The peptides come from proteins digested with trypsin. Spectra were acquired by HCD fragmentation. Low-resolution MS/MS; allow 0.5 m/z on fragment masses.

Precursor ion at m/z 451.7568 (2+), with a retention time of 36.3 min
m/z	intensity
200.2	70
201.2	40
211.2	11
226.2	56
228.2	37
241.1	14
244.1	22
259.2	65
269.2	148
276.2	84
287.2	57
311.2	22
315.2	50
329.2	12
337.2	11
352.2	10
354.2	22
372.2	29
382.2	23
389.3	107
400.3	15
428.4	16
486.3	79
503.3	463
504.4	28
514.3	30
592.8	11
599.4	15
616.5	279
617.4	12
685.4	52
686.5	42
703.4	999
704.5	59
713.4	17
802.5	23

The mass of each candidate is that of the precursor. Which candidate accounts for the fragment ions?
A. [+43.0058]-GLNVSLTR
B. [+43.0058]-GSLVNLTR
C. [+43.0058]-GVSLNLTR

Answer: C, [+43.0058]-GVSLNLTR. Matches among the b and y ions: 4 for A, 6 for B and 11 for C.

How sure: highly likely, 85%
Peak annotations:
200.2 → b2
269.2 → b3-H2O
276.2 → y2
287.2 → b3
382.2 → b4-H2O
389.3 → y3
400.3 → b4
503.3 → y4
504.4 → y4+i
514.3 → b5
616.5 → y5
617.4 → y5+i
685.4 → y6-H2O
703.4 → y6
704.5 → y6+i
802.5 → y7